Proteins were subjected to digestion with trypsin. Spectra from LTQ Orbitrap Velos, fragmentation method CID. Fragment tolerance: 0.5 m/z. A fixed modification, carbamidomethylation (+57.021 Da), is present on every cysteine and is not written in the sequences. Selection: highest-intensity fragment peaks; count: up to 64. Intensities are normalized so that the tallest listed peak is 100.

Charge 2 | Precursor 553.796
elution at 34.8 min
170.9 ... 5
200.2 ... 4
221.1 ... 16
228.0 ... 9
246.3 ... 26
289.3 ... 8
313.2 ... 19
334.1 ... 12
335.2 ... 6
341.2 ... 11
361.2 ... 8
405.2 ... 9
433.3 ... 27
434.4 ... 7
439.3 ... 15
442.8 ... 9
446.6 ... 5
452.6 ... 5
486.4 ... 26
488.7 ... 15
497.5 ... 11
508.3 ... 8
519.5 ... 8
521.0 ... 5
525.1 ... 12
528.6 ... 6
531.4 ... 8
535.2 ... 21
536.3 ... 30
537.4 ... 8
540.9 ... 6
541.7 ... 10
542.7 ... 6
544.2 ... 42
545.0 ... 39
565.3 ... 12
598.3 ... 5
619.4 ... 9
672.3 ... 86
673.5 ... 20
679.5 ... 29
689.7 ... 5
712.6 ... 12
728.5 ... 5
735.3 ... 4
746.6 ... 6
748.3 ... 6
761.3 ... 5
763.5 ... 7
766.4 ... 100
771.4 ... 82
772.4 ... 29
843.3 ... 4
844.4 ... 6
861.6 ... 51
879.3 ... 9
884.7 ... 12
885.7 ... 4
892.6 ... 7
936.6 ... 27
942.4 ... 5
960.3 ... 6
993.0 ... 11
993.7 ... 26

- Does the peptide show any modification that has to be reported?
  No, none to report.

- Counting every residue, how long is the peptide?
  Its length is 11 residues.

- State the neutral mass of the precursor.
  1105.577 Da, which is the difference m/z − 1.00728 multiplied by 2.

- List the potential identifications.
  IGGLSNGFDVK - 99%

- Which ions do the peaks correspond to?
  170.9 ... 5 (unknown)
200.2 ... 4 (a3)
221.1 ... 16 (unknown)
228.0 ... 9 (b3)
246.3 ... 26 (y2)
289.3 ... 8 (unknown)
313.2 ... 19 (a4)
334.1 ... 12 (unknown)
335.2 ... 6 (unknown)
341.2 ... 11 (b4)
361.2 ... 8 (y3)
405.2 ... 9 (unknown)
433.3 ... 27 (unknown)
434.4 ... 7 (unknown)
439.3 ... 15 (unknown)
442.8 ... 9 (unknown)
446.6 ... 5 (unknown)
452.6 ... 5 (unknown)
486.4 ... 26 (unknown)
488.7 ... 15 (unknown)
497.5 ... 11 (y10++)
508.3 ... 8 (y4)
519.5 ... 8 (unknown)
521.0 ... 5 (unknown)
525.1 ... 12 (unknown)
528.6 ... 6 (unknown)
531.4 ... 8 (unknown)
535.2 ... 21 (unknown)
536.3 ... 30 (unknown)
537.4 ... 8 (unknown)
540.9 ... 6 (unknown)
541.7 ... 10 (unknown)
542.7 ... 6 (unknown)
544.2 ... 42 (unknown)
545.0 ... 39 (unknown)
565.3 ... 12 (y5)
598.3 ... 5 (unknown)
619.4 ... 9 (unknown)
672.3 ... 86 (unknown)
673.5 ... 20 (unknown)
679.5 ... 29 (y6)
689.7 ... 5 (unknown)
712.6 ... 12 (unknown)
728.5 ... 5 (b8-H2O)
735.3 ... 4 (unknown)
746.6 ... 6 (b8)
748.3 ... 6 (y7-H2O)
761.3 ... 5 (unknown)
763.5 ... 7 (unknown)
766.4 ... 100 (y7)
771.4 ... 82 (unknown)
772.4 ... 29 (unknown)
843.3 ... 4 (unknown)
844.4 ... 6 (b9-NH3)
861.6 ... 51 (b9)
879.3 ... 9 (y8)
884.7 ... 12 (unknown)
885.7 ... 4 (unknown)
892.6 ... 7 (unknown)
936.6 ... 27 (y9)
942.4 ... 5 (unknown)
960.3 ... 6 (unknown)
993.0 ... 11 (unknown)
993.7 ... 26 (y10)

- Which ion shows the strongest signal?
  m/z 766.4 is due to y7, that is, the last 7 residues (SNGFDVK), charge 1+.

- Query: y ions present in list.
  y2, y3, y4, y5, y6, y7, y8, y9 and y10.

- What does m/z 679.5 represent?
  m/z 679.5 is y6: the last 6 residues (NGFDVK), charge 1+.